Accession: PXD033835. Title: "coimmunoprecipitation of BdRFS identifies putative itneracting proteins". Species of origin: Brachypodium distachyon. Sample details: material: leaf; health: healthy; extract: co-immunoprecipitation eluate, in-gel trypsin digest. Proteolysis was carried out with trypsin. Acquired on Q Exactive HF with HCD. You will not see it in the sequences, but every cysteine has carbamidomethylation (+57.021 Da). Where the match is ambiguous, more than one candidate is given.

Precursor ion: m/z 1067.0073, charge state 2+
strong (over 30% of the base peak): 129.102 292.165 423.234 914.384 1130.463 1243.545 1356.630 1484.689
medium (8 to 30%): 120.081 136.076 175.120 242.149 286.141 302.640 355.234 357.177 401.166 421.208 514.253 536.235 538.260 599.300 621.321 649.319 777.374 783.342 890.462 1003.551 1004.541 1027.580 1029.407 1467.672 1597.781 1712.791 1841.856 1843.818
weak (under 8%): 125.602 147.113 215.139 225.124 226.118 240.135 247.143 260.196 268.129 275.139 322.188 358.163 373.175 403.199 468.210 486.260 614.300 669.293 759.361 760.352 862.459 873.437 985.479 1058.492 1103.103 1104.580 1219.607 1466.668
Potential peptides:
* YKEDLQLITDMNMDTFR | very high
Modified residues: none
Formula: C92H145N23O31S2
Precursor mass error: +3.9 ppm
Explained intensity: 75%
Bonds covered: 16 of 16
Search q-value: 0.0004
Protein match: Beta-glucosidase (LOC100822045, I1I8G4)
Protein positions: 91-107
Organism: Brachypodium distachyon
Observed mass: 2132.000 Da
What each peak is: F immonium (120.081), Y immonium (136.076), y1 (175.120), int(IT) (215.139), int(LQ) (242.149), b2-17 (275.139), b2 (292.165), y2 (322.188), int(LQL) (355.234), int(DLQ) (357.177), int(EDL) (358.163), b3-18 (403.199), b3 (421.208), y3 (423.234), b4 (536.235), y4 (538.260), a5 (621.321), b5 (649.319), y5 (669.293), b6-18 (759.361), b6-17 (760.352), b6 (777.374), y6 (783.342), b7-17 (873.437), b7 (890.462), y7 (914.384), y16^2+ (985.479), b8 (1003.551), y8 (1029.407), precursor-17^2+ (1058.492), b9 (1104.580), y9 (1130.463), b10 (1219.607), y10 (1243.545), y11 (1356.630), y12-18 (1466.668), y12-17 (1467.672), y12 (1484.689), y13 (1597.781), y14 (1712.791), y15 (1841.856)